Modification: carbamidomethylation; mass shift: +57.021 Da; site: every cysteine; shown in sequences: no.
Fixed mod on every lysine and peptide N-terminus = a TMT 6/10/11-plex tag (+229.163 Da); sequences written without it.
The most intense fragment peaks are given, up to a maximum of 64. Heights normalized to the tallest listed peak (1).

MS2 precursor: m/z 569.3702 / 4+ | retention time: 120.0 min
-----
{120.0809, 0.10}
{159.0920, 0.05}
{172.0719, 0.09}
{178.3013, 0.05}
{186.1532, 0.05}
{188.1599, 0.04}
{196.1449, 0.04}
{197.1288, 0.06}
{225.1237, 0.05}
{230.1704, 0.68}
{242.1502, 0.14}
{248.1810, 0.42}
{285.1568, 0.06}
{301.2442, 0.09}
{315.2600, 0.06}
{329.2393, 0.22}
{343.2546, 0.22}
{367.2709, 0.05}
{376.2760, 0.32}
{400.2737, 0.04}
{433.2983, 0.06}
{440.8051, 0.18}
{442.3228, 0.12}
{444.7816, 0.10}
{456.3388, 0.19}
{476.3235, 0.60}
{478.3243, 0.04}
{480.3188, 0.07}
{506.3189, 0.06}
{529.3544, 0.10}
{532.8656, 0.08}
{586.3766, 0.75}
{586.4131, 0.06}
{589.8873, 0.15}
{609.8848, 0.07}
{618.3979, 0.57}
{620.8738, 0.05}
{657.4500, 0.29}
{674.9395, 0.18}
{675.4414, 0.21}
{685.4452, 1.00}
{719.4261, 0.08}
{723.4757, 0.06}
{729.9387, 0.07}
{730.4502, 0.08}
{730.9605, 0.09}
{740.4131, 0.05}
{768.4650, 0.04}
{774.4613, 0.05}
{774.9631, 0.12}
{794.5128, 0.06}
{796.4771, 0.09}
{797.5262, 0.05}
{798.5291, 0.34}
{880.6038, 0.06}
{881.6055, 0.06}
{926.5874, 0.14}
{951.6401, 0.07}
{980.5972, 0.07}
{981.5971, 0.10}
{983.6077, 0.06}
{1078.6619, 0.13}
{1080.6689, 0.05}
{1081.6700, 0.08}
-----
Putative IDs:
- VISGVLQLGNIAFKK (high)
Precursor error: +3.2 ppm; Matched intensity: 70%; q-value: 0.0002; From protein: Myosin-9 (Myh9, Q8VDD5); Protein positions: 342-356; Observed mass: 2273.452 Da; Order not shown by the fragments: none
Fragment ions: y1 at 376.2760; y2^2 at 367.2709; y3 at 880.6038; y3^2 at 440.8051; y4 at 951.6401; y4^2 at 476.3235; y5^2 at 532.8656; y6^2 at 589.8873; y7^2 at 618.3979; y8^2 at 674.9395; b1 at 329.2393; b2 at 442.3228; b3 at 529.3544; b4 at 586.3766; b5 at 685.4452; b6 at 798.5291; b7 at 926.5874; y7-NH3^2 at 609.8848; y9-NH3^2 at 730.4502; a1 at 301.2442; a5 at 657.4500; int. GN at 172.0719; int. LQ at 242.1502; int. LGN at 285.1568; F immonium at 120.0809; whole tag at 230.1704; y8^2 iso1 at 675.4414; y3 iso1 at 881.6055

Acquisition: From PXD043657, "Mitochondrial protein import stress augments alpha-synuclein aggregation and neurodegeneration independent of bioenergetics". The sample was sourced from Mus musculus. Experimental condition: material: spinal cord, Triton X-100 insoluble fraction; extract: 0.5% Triton X-100 insoluble fraction. The protease used was trypsin. Instrument = Orbitrap Fusion Lumos.